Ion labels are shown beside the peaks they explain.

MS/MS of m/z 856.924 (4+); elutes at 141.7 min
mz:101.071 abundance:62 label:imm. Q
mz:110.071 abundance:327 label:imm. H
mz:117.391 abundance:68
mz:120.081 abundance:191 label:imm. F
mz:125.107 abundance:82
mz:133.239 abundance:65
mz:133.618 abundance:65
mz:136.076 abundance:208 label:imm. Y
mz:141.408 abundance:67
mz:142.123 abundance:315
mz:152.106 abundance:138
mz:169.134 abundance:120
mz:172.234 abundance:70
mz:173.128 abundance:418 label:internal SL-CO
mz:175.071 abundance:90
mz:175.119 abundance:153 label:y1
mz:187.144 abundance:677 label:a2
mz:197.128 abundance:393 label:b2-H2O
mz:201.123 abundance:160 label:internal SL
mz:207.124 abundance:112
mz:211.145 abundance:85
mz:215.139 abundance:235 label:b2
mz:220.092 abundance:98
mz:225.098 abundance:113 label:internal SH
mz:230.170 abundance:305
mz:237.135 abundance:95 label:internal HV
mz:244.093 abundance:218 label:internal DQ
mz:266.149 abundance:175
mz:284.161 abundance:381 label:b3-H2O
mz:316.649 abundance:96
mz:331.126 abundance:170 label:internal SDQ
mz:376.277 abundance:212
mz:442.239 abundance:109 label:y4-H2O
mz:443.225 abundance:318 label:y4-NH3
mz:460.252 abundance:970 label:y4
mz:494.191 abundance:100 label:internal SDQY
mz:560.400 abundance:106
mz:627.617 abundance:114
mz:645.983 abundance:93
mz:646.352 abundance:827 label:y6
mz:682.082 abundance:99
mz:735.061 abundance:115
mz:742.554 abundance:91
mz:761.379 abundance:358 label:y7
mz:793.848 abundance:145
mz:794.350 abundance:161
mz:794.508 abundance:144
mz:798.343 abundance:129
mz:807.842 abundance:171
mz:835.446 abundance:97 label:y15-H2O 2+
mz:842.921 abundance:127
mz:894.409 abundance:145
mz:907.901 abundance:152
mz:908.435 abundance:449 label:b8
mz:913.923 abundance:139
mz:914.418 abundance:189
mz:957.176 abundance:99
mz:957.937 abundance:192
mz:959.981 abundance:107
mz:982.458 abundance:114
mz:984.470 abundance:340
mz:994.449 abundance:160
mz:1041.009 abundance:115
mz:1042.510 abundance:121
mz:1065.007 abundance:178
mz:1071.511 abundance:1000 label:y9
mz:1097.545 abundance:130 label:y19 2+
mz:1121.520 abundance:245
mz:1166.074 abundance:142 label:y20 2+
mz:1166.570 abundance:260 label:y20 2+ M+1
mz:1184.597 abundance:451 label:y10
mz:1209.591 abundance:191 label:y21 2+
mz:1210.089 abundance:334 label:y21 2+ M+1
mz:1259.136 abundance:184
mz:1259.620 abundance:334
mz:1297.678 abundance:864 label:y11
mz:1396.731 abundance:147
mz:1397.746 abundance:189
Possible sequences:
- LTSLSDQYVSHFETEGPHVLLYFDSVPTSR (0.90)
Calculated mass: 3423.6623 Da; Explained intensity: 60%; Protein's organism: Felis catus; Observed mass: 3423.667 Da

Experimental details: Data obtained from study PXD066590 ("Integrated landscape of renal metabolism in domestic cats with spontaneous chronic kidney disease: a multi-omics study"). The sample was obtained from Felis catus. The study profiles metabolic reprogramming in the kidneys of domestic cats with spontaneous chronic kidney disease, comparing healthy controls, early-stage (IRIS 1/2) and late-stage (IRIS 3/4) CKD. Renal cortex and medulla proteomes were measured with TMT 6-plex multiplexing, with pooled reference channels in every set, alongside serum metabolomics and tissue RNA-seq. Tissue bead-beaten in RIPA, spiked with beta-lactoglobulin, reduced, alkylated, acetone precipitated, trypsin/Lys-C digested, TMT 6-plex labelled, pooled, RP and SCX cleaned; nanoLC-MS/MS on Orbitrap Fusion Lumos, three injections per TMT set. Sample details: material: kidney medulla. The digesting enzyme was trypsin. The instrument used was Orbitrap Fusion Lumos.